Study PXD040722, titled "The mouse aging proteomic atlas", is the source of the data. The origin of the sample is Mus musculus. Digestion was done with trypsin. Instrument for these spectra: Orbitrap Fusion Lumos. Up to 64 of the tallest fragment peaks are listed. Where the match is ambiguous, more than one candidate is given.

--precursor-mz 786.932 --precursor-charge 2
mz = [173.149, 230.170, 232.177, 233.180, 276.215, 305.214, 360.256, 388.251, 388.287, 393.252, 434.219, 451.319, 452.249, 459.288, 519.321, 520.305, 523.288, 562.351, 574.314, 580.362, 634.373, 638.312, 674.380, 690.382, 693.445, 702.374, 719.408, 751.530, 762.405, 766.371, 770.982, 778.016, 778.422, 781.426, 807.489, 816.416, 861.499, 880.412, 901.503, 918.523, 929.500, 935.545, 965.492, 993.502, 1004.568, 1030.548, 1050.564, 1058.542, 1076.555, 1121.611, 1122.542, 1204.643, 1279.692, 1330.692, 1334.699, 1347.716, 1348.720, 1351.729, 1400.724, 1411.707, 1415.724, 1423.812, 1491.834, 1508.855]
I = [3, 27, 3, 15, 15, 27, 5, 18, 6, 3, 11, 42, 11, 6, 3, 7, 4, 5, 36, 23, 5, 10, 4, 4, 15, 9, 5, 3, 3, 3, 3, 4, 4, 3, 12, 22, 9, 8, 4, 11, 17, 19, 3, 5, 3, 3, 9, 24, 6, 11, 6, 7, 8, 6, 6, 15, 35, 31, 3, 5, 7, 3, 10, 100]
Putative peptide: [TMTpro]-M[Oxidation]ADQNLEK[TMTpro] (high)
Modifications: a TMTpro tag on the N-terminus, oxidation on M1 and a TMTpro tag on K8 | Calculated monoisotopic mass: 1571.8474 Da | Matched intensity: 45% | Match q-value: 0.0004 | Organism: Mus musculus | Order taken from the database: none
Peak labels:
mz,ion
305.214,tag ion
451.319,y1
452.249,b1
459.288,b2-CH4SO
523.288,b2
562.351,y2-H2O
574.314,b3-CH4SO
580.362,y2
638.312,b3
693.445,y3
702.374,b4-CH4SO
766.371,b4
778.422,precursor-NH3++
807.489,y4
816.416,b5-CH4SO
880.412,b5
918.523,y5-NH3
929.500,b6-CH4SO
935.545,y5
993.502,b6
1050.564,y6
1058.542,b7-CH4SO
1121.611,y7
1122.542,b7